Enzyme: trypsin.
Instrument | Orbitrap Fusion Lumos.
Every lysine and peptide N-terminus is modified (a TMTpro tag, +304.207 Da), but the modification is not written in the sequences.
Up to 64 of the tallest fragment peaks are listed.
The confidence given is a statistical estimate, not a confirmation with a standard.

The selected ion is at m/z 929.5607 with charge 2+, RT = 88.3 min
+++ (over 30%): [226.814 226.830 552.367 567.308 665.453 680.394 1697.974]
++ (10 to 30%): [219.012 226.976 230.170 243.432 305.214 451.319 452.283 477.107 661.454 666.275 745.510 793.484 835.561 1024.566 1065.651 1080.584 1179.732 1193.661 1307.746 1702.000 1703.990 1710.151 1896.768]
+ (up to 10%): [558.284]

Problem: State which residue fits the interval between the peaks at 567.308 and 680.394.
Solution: A gap of 113.086 fits leucine or isoleucine (L/I), residue mass 113.084.

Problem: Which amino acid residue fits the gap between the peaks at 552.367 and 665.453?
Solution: The spacing comes out at 113.086. That corresponds to leucine or isoleucine (L/I), residue mass 113.084.

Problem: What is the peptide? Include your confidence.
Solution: FDILTEGIITK, 99%

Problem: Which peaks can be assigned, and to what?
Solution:
* 305.214 = tag ion
* 451.319 = y1+
* 452.283 = b1+
* 552.367 = y2+
* 567.308 = b2+
* 665.453 = y3+
* 680.394 = b3+
* 793.484 = b4+
* 835.561 = y5+
* 1065.651 = y7+
* 1080.584 = b7+
* 1193.661 = b8+

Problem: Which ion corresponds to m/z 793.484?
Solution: At m/z 793.484: b4+, corresponding to the first 4 residues (FDIL), charge 1+.

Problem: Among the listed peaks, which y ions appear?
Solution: y1, y2, y3, y5 and y7.

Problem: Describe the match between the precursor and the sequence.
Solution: By calculation the m/z is 929.5627, which means an error of -2.2 ppm.